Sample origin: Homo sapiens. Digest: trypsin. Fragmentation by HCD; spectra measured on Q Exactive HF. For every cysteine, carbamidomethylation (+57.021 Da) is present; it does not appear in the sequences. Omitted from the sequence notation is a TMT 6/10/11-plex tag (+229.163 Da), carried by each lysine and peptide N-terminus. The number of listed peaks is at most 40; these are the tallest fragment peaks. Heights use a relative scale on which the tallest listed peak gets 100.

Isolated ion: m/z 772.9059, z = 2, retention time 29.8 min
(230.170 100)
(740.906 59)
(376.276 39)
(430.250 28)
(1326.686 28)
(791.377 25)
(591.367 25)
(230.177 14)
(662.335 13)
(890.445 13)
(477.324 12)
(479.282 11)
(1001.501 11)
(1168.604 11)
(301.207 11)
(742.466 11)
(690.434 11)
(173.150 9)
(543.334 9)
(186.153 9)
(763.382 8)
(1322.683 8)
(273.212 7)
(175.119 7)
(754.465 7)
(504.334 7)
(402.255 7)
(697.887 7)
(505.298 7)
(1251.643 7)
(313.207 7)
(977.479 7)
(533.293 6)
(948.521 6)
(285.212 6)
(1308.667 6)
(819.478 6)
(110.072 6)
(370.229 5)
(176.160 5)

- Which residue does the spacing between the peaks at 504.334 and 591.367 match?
  The spacing comes out at 87.033. That corresponds to serine (S), residue mass 87.032.

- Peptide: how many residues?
  Length: 9 residues.

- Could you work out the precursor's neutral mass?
  1543.797 Da, from (m/z − 1.00728) × 2.

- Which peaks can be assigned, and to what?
  376.276 is y1 +K | 504.334 is y2 +Q | 591.367 is y3 +S | 690.434 is y4 +V | 819.478 is y5 +E | 948.521 is y6 +E | 1168.604 is y8 +GY | 370.229 is b2-CH4SO | 533.293 is b3-CH4SO | 662.335 is b4-CH4SO | 791.377 is b5-CH4SO | 890.445 is b6-CH4SO | 977.479 is b7-CH4SO | 740.906 is p-CH4SO 2+ | 230.170 is tag ion

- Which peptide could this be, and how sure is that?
  M(ox)GYEEVSQK [near certain, 99%]

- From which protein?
  Ubiquitin thioesterase otulin (OTULIN, Q96BN8), residues 108 to 116.